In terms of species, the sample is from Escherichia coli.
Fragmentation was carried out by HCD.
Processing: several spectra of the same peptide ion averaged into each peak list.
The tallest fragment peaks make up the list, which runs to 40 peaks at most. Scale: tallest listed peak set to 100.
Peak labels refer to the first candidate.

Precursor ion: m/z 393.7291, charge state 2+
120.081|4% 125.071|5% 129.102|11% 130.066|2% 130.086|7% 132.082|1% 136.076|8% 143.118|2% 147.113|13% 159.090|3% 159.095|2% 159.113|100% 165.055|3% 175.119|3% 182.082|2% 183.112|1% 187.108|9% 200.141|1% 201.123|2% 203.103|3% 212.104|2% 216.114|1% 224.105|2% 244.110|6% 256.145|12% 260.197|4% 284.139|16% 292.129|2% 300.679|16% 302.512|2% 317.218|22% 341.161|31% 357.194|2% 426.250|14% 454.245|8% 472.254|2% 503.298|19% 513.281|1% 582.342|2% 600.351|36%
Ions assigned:
129.102,y1-18
130.086,y1-17
147.113,y1
159.090,imm W
159.113,a2
187.108,b2
216.114,internal-WG-28
244.110,internal-WG
256.145,internal-PW-28
260.197,y2
284.139,internal-PW
300.679,y5^2+
317.218,y3
341.161,internal-PWG
357.194,internal-WGI
454.245,internal-PWGI
503.298,y4
600.351,y5
Rank 1: SVPWGIK
ID confidence: 99%
Modified residues: none
Monoisotopic mass: 785.4436 Da
Bonds covered: 5 of 6
Protein: S-formylglutathione hydrolase YeiG (yeiG, P33018)
Residues: 176-182
Organism: Escherichia coli
Order not fixed by the main ion series: S1-V2